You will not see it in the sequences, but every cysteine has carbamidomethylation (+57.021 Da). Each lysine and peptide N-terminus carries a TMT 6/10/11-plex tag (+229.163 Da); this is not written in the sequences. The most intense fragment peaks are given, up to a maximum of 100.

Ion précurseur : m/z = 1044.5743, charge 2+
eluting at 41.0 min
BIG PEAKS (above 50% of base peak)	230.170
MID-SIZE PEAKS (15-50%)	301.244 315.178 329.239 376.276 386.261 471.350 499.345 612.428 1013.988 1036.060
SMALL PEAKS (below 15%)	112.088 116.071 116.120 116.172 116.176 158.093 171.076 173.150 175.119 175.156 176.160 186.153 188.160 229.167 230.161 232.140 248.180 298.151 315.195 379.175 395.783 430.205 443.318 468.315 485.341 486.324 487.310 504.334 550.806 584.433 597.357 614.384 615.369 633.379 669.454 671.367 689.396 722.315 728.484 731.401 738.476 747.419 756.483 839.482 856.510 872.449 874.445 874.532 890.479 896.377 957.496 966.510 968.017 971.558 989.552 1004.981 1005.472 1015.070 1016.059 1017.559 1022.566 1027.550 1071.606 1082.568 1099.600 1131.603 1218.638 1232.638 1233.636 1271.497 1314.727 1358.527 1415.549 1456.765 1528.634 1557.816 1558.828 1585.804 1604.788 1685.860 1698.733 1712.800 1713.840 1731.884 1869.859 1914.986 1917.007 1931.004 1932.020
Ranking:
  VRELENEVE(+14.02)NEQK (highly likely, 90%)
Formula: C83[13C]8H152N22[15N]2O31
Precursor error: +3.6 ppm
Intensity explained: 41%
Bonds covered: 10 of 12
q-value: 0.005
Source protein: Myosin-4 (Myh4, Q5SX39)
Organism: Mus musculus
Neutral mass: 2087.134 Da
Explained peaks: 376.276 -> y1, 504.334 -> y2, 633.379 -> y3, 747.419 -> y4, 890.479 -> y5, 989.552 -> y6, 1232.638 -> y8, 329.239 -> b1, 485.341 -> b2, 614.384 -> b3, 856.510 -> b5, 1099.600 -> b7, 671.367 -> b9 2+, 486.324 -> y2-H2O, 487.310 -> y2-NH3, 615.369 -> y3-H2O, 1585.804 -> y11-H2O, 468.315 -> b2-NH3, 597.357 -> b3-NH3, 839.482 -> b5-NH3, 1082.568 -> b7-NH3, 301.244 -> a1, 1071.606 -> a7, 1036.060 -> precursor-NH3 2+, 112.088 -> imm R-NH3, 230.170 -> cleaved tag, 1233.636 -> y8 isotope

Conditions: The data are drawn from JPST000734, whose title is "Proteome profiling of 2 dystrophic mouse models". Source species: Mus musculus. Experimental condition: strain: C57BL/6 background; material: tibialis anterior muscle; health: mixed: healthy and Duchenne muscular dystrophy models; time: 16 weeks of age; multiplexed genotypes: wild type, mdx, mdx52 (3 mice each); fraction: IEF fraction 53. The protease here was trypsin. The measurements used Q Exactive as the mass spectrometer and HCD for fragmentation.